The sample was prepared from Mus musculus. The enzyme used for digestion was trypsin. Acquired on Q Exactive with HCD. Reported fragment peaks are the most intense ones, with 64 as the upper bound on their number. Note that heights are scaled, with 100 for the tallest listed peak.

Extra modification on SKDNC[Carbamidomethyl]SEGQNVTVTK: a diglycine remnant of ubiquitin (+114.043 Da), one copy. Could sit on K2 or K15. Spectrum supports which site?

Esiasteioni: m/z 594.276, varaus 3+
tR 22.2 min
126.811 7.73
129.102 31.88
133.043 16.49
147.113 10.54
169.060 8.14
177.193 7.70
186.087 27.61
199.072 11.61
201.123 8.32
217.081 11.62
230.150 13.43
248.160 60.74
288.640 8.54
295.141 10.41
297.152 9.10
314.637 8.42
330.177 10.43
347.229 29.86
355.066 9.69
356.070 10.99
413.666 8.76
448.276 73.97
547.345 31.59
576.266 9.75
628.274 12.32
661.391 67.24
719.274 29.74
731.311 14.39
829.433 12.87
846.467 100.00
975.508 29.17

The site of modification is K2; the peptide is SK[GG]DNC[Carbamidomethyl]SEGQNVTVTK. Fits K2, not K15: y2 at 248.160, y4 at 448.276 and y8 at 846.467.

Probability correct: 99%
Fragment matches: 846.467 = y8, 448.276 = y4, 661.391 = y6, 248.160 = y2, 129.102 = y1-H2O, 547.345 = y5, 347.229 = y3, 719.274 = b5, 975.508 = y9, 186.087 = GQ internal, 133.043 = immonium C(cam), 230.150 = y2-H2O, 829.433 = y8-NH3, 217.081 = SE internal, 199.072 = SE-H2O internal, 147.113 = y1, 330.177 = b2, 201.123 = VT internal